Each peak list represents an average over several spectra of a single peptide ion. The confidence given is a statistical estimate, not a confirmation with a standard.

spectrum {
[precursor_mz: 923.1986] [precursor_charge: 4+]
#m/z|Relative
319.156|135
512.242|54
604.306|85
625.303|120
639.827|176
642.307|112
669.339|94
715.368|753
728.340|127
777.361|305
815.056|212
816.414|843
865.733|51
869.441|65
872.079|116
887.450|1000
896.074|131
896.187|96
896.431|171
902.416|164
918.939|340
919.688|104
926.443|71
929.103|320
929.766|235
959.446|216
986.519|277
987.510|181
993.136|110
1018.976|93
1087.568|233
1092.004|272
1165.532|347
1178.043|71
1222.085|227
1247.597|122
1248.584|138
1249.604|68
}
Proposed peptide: KHTAPGVLSMANAGPN[+0.9840]TN[+0.9840]GSQFFIC[+57.0215]TVATPWLDGK, 60% / KHTAPGVLSMANAGPNTN[+0.9840]GSQ[+0.9840]FFIC[+57.0215]TVATPWLDGK, 25% / KHTAPGVLSMANAGPN[+0.9840]TNGSQ[+0.9840]FFIC[+57.0215]TVATPWLDGK, 5%
Positional isomers that this scan does not fully resolve.
Ion assignments under the best match: 319.156 is y3, 512.242 is internal PWLD, 604.306 is b12++, 639.827 is b13++, 715.368 is y6, 728.340 is b22+++, 777.361 is b23+++, 815.056 is b24+++, 816.414 is y7, 869.441 is y8-H2O, 887.450 is y8, 902.416 is b19-NH3++, 918.939 is prec-NH3++++, 926.443 is y16-H2O++, 986.519 is y9, 987.510 is y9 isotope, 1087.568 is y10, 1092.004 is b22++, 1165.532 is b23++, 1178.043 is y21++, 1222.085 is b24++, 1247.597 is y11, 1248.584 is y11 isotope, 1249.604 is y11 2nd isotope

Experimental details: The sample is from Zea mays. Ions fragmented via CID.